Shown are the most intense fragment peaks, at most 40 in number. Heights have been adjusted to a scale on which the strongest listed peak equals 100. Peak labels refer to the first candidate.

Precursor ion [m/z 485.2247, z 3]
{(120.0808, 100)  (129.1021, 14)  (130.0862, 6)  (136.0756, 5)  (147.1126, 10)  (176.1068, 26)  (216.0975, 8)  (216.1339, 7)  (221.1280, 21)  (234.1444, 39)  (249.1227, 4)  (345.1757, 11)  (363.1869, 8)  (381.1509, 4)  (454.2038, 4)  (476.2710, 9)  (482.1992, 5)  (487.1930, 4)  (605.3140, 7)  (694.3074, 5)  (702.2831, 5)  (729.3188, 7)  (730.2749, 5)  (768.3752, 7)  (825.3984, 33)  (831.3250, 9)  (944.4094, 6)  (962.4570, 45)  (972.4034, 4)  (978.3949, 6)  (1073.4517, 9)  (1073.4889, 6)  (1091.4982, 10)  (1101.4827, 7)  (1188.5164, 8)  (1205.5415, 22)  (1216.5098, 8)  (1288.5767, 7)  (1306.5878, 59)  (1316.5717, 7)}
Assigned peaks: 147.11 -> y1 +K, 234.14 -> y2 +S, 363.19 -> y3 +E, 476.27 -> y4 +I, 605.31 -> y5 +E, 768.38 -> y6 +Y, 825.40 -> y7 +G, 962.46 -> y8 +H, 1205.54 -> y10 +NE, 1306.59 -> y11 +T, 249.12 -> b2 +FT, 978.39 -> b8, 129.10 -> y1-H2O, 130.09 -> y1-NH3, 216.13 -> y2-H2O, 345.18 -> y3-H2O, 1073.49 -> y9-H2O, 1188.52 -> y10-NH3, 1288.58 -> y11-H2O, 221.13 -> a2, 216.10 -> int. TN, 381.15 -> int. NEH, 482.20 -> int. TNEH, 487.19 -> int. EHGY, 120.08 -> imm(F), 136.08 -> imm(Y)
Potential peptides:
- FTNEHGYEIESK (secure)
Modified residues: none
Formula: C64H92N16O23
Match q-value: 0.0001
Protein's organism: Staphylococcus aureus
Observed mass: 1452.652 Da
Stretches of unproven order: N3-E4

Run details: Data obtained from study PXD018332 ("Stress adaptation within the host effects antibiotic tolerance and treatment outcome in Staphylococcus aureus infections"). Organism(s): Staphylococcus aureus. The sample: extract: insoluble protein fraction, trypsin digest. The digesting enzyme was trypsin. Analysis was carried out on Q Exactive.